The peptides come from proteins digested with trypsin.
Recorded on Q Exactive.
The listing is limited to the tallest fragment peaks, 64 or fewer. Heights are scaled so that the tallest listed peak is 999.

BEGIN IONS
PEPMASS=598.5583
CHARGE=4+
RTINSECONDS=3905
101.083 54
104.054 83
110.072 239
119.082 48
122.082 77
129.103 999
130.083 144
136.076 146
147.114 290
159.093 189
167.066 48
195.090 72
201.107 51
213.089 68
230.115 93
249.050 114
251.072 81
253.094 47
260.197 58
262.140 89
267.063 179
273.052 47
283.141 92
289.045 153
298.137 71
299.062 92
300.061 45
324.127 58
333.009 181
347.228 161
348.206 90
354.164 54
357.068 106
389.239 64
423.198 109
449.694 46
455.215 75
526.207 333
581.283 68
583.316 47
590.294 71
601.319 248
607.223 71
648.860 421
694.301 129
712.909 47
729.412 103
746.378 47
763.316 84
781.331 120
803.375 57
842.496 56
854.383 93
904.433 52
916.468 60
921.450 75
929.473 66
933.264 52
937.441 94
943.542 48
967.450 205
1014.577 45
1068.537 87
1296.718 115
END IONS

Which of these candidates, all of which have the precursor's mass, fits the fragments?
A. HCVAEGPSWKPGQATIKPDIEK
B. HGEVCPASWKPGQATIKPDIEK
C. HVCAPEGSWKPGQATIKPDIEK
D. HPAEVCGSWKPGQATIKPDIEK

Selected: B, HGEVCPASWKPGQATIKPDIEK. The b and y ion matches total 12 for A, 16 for B, 12 for C and 13 for D.

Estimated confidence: 99%
What each peak is: imm H = 110.07 | y1-H2O+ = 129.10 | y1+ = 147.11 | imm W = 159.09 | b2+ = 195.09 | int(PGQ) = 283.14 | b3+ = 324.13 | y3+ = 389.24 | b4+ = 423.20 | int(PDIE) = 455.22 | b5+ = 526.21 | y5-H2O+ = 583.32 | y5+ = 601.32 | y12++ = 648.86 | b7+ = 694.30 | y13++ = 712.91 | y6+ = 729.41 | b8-H2O+ = 763.32 | b8+ = 781.33 | y7+ = 842.50 | y8+ = 943.54 | y9+ = 1014.58 | y12+ = 1296.72